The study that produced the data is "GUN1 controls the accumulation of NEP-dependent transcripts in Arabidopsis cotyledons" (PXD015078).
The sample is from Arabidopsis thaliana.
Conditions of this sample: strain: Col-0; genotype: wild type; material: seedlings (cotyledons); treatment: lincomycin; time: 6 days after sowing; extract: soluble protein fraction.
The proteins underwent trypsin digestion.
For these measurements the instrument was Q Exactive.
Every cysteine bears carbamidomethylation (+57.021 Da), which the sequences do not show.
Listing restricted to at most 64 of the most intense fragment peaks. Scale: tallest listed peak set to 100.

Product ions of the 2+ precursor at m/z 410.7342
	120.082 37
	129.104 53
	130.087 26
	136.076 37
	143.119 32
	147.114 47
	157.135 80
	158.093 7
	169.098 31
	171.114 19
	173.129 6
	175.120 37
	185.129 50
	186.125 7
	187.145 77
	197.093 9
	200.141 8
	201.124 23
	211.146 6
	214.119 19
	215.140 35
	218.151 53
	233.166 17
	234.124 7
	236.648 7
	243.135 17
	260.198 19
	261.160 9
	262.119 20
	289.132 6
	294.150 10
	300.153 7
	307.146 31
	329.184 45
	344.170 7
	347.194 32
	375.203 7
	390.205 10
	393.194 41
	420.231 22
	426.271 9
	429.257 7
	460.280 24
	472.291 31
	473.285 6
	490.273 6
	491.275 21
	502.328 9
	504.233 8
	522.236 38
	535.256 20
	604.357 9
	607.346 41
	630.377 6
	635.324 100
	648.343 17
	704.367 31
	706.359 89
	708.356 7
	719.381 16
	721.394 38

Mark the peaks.
147.114 → y1 +K
218.151 → y2 +A
347.194 → y3 +E
460.280 → y4 +I
607.346 → y5 +F
721.394 → y6 +N
214.119 → b2 +VN
129.104 → y1-18
130.087 → y1-17
200.141 → y2-18
201.124 → y2-17
329.184 → y3-18
704.367 → y6-17
197.093 → b2-17
186.125 → a2
375.203 → internal NFI
390.205 → internal FIE
120.082 → F immonium

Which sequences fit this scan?
1. VNFIEAK 0.99

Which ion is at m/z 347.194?
That peak, m/z 347.194, is y3: the last 3 residues (EAK), charge 1+.

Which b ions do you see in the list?
b2.

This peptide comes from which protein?
Berberine bridge enzyme-like 24 (At5g44380, Q9FKV0), residues 497 to 503 (shared; other genes: 3).

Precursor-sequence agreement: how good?
Theory gives m/z 410.7318; the error is then +5.8 ppm.